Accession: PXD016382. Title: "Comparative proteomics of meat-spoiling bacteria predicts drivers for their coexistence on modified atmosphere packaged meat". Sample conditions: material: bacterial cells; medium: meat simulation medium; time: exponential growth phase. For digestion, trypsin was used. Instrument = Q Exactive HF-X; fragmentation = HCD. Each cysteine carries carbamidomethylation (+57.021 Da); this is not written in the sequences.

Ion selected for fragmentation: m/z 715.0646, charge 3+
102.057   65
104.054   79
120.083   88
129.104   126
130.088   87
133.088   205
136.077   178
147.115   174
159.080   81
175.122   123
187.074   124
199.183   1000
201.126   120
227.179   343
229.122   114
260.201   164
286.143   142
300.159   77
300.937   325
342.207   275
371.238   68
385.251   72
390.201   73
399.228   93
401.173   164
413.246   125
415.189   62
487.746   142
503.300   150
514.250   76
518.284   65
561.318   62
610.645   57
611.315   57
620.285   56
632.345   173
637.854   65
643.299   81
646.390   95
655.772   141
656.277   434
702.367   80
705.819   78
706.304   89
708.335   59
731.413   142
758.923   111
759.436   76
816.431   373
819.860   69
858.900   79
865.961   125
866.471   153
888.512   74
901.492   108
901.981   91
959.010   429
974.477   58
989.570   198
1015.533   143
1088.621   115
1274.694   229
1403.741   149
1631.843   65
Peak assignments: 102.06: imm. E | 129.10: y1-18 | 130.09: y1-17 | 147.12: y1 | 159.08: int DA-28 | 187.07: int DA | 199.18: a2 | 201.13: int VT | 227.18: b2 | 229.12: int LD | 260.20: y2 | 286.14: int DAV | 300.16: int LDA | 342.21: b3 | 371.24: y3-18 | 385.25: a4 | 399.23: int LDAV | 401.17: int DAVD | 413.25: b4 | 415.19: int DLEG | 518.28: y4 | 637.85: y11^2 | 646.39: y5 | 702.37: y12^2 | 758.92: y13^2 | 816.43: y14^2 | 865.96: y15^2 | 888.51: y7 | 901.49: y16^2 | 959.01: y17^2 | 989.57: y8 | 1015.53: y18^2 | 1088.62: y9 | 1274.69: y11 | 1403.74: y12 | 1631.84: y14
Proposed peptide: LLDAVDLEGEVTELKEELK (0.99)
Mods: none; Formula: C94H159N21O35; Theoretical neutral mass: 2142.1307 Da; Mass error: +19.2 ppm; Share of listed intensity explained: 63%; Cleavages seen: 15 of 18; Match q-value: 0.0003; Organism: Brochothrix thermosphacta; Residues whose order the peaks leave open: G9-E10, E13-L14